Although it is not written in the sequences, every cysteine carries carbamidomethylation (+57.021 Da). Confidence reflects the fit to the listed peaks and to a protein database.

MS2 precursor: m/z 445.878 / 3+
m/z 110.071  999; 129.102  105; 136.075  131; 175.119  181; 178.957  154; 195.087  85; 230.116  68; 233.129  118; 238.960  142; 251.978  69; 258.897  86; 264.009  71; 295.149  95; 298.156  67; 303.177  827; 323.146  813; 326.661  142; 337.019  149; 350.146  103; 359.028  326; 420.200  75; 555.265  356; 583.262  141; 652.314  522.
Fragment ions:
110.071 → imm(H)
303.177 → y2+
323.146 → b4+
652.314 → y5+
555.265 → y4+
175.119 → y1+
326.661 → y5++
583.262 → b6+
136.075 → imm(Y)
350.146 → internal PHD
295.149 → a4+
195.087 → b2+
420.200 → b5+
Sequences that fit:
#1 HGGAPYTPHDQR - firm, 99%
Formula: C57H82N20O18 | Theoretical neutral mass: 1334.6116 Da | Bond coverage: 8 of 11 | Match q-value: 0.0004 | Protein match: Myosin heavy chain 95F isoform X1 (LOC118268178, A0A9R0D2Z9) | Location: 1238-1249 | Organism: Spodoptera frugiperda | Order not fixed by the main ion series: H1-G2, G3-A4, H9-D10

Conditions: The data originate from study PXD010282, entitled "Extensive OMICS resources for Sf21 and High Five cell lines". Organisms in this study: Spodoptera frugiperda and Trichoplusia ni. Sample details: strain: Sf21; material: cells; extract: tryptic peptides, high pH reversed-phase prefractionated; method: MaxQuant Andromeda peak list, HCD FTMS. The enzyme used for digestion was trypsin. The software merged each recognised isotope cluster into one peak at charge 1.